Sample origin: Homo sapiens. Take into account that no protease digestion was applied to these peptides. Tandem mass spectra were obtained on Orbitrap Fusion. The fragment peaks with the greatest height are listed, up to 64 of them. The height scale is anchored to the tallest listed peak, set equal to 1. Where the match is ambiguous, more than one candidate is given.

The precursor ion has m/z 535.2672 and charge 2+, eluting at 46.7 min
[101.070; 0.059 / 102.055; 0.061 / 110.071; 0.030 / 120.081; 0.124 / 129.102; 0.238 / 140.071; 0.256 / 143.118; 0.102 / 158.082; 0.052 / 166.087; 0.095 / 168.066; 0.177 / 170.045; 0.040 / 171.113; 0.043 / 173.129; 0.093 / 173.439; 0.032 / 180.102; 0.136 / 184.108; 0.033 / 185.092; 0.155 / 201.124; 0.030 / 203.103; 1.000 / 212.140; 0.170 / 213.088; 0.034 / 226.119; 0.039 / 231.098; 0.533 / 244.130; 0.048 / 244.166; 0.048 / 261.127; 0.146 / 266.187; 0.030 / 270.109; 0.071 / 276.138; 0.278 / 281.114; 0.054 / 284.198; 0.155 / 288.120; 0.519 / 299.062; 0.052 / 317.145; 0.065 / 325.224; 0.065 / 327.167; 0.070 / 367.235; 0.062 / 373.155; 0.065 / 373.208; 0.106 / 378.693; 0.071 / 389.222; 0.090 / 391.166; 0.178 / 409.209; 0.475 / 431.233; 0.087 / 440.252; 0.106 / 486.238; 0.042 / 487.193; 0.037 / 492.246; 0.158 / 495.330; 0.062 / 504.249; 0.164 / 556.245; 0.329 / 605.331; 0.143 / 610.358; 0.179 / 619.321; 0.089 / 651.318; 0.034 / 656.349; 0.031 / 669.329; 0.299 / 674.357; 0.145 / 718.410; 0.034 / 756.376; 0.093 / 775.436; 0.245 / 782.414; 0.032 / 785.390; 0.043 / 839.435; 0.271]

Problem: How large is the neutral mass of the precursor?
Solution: Computed: 1068.520 Da. Method: (m/z − 1.00728) × 2.

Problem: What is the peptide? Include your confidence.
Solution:
* TEGIIM(+15.99)KDF	firm

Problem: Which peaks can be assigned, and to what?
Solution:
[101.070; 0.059 [unknown] / 102.055; 0.061 [E immonium] / 110.071; 0.030 [unknown] / 120.081; 0.124 [F immonium] / 129.102; 0.238 [unknown] / 140.071; 0.256 [unknown] / 143.118; 0.102 [GI-CO internal] / 158.082; 0.052 [unknown] / 166.087; 0.095 [y1+] / 168.066; 0.177 [unknown] / 170.045; 0.040 [unknown] / 171.113; 0.043 [GI internal] / 173.129; 0.093 [unknown] / 173.439; 0.032 [unknown] / 180.102; 0.136 [unknown] / 184.108; 0.033 [unknown] / 185.092; 0.155 [unknown] / 201.124; 0.030 [unknown] / 203.103; 1.000 [a2+] / 212.140; 0.170 [unknown] / 213.088; 0.034 [b2-H2O+] / 226.119; 0.039 [unknown] / 231.098; 0.533 [b2+] / 244.130; 0.048 [KD internal] / 244.166; 0.048 [unknown] / 261.127; 0.146 [IM(+15.99) internal] / 266.187; 0.030 [unknown] / 270.109; 0.071 [b3-H2O+] / 276.138; 0.278 [M(+15.99)K internal] / 281.114; 0.054 [y2+] / 284.198; 0.155 [GII internal] / 288.120; 0.519 [b3+] / 299.062; 0.052 [unknown] / 317.145; 0.065 [unknown] / 325.224; 0.065 [unknown] / 327.167; 0.070 [unknown] / 367.235; 0.062 [unknown] / 373.155; 0.065 [unknown] / 373.208; 0.106 [unknown] / 378.693; 0.071 [unknown] / 389.222; 0.090 [IM(+15.99)K internal] / 391.166; 0.178 [M(+15.99)KD internal] / 409.209; 0.475 [y3+] / 431.233; 0.087 [GIIM(+15.99) internal] / 440.252; 0.106 [unknown] / 486.238; 0.042 [unknown] / 487.193; 0.037 [unknown] / 492.246; 0.158 [y4-CH4SO+] / 495.330; 0.062 [unknown] / 504.249; 0.164 [IM(+15.99)KD internal] / 556.245; 0.329 [y4+] / 605.331; 0.143 [y5-CH4SO+] / 610.358; 0.179 [unknown] / 619.321; 0.089 [unknown] / 651.318; 0.034 [y5-H2O+] / 656.349; 0.031 [unknown] / 669.329; 0.299 [y5+] / 674.357; 0.145 [unknown] / 718.410; 0.034 [y6-CH4SO+] / 756.376; 0.093 [unknown] / 775.436; 0.245 [y7-CH4SO+] / 782.414; 0.032 [y6+] / 785.390; 0.043 [unknown] / 839.435; 0.271 [y7+]]

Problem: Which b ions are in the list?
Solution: b2 and b3.

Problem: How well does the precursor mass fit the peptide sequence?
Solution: Taking 535.2654 as the calculated m/z, the error equals +3.5 ppm.

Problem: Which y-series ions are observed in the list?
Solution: y1, y2, y3, y4, y5, y6 and y7.